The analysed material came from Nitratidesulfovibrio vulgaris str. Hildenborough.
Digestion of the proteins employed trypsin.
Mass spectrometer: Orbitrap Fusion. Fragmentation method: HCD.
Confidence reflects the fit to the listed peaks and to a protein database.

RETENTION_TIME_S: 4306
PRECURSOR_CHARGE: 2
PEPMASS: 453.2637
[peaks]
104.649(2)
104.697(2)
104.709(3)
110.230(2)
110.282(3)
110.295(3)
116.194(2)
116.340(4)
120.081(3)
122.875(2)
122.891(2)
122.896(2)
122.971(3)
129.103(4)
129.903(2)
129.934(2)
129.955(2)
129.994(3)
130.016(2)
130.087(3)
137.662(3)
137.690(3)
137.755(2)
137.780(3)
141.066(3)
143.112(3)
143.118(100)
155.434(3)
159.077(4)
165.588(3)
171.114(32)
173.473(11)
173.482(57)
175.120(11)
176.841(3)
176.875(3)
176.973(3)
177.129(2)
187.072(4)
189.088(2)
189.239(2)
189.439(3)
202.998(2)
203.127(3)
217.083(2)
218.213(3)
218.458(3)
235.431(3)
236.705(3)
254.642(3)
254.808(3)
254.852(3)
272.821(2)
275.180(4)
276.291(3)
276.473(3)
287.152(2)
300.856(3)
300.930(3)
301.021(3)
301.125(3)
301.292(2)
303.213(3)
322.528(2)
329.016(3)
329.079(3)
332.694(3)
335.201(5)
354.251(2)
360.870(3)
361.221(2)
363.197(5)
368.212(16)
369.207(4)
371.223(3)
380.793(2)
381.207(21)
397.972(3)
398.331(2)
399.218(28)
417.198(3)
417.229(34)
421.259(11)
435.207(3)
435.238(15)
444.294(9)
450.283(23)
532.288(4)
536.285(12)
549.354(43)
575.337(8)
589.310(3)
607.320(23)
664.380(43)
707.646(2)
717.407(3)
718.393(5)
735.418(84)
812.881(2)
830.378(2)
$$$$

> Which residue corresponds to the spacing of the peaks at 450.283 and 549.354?
The gap is 99.071, which matches valine (V), residue mass 99.068.

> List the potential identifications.
1. GLADVFRK, 0.98

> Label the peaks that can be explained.
- y2, 303.213
- y3, 450.283
- y4, 549.354
- y4^2, 275.180
- y5, 664.380
- y5^2, 332.694
- y6, 735.418
- y6^2, 368.212
- b2, 171.114
- y1-18, 129.103
- y1-17, 130.087
- y6-18, 717.407
- y6-17, 718.393
- a2, 143.118
- int AD-28, 159.077
- int AD, 187.072
- imm. F, 120.081

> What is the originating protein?
Glycerol kinase (glpK, Q726H4), residues 118 to 125.